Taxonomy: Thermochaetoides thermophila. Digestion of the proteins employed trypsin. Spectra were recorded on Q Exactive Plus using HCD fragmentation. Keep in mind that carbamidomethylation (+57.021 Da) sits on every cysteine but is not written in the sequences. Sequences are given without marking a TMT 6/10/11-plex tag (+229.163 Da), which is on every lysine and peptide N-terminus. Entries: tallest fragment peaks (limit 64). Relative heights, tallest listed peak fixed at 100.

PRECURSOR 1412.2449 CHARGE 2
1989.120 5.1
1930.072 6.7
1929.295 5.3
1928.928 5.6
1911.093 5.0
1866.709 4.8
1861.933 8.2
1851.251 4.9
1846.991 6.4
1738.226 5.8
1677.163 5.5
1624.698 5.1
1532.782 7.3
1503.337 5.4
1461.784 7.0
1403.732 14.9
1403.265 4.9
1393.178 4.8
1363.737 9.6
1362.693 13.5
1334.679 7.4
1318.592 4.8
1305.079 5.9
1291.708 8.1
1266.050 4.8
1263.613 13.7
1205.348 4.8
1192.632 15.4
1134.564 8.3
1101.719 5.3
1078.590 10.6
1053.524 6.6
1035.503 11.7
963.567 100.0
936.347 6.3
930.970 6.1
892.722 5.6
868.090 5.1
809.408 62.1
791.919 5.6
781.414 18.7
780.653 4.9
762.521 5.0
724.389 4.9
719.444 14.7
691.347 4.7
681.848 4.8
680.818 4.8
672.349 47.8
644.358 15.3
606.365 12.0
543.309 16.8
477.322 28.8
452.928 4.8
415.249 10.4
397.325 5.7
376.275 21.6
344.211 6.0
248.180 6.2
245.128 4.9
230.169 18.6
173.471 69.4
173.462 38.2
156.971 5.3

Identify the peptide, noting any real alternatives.
NAQEHPEVEVVAVNDPFIETK - 99%

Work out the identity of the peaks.
230.169: whole tag | 245.128: int. PF | 344.211: b1 | 376.275: y1 | 415.249: b2 | 477.322: y2 | 543.309: b3 | 606.365: y3 | 644.358: a4 | 672.349: b4 | 681.848: b10^2+ | 719.444: y4 | 781.414: a5 | 809.408: b5 | 930.970: b15^2+ | 963.567: y6 | 1035.503: b7 | 1078.590: y7 | 1134.564: b8 | 1192.632: y8 | 1263.613: b9 | 1291.708: y9 | 1334.679: a10 | 1362.693: b10 | 1403.732: prec-NH3^2+ | 1532.782: b12

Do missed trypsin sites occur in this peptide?
None.

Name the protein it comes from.
Glyceraldehyde-3-phosphate dehydrogenase (CTHT_0004880, G0RXZ8, Chaetomium thermophilum), residues 20 to 40.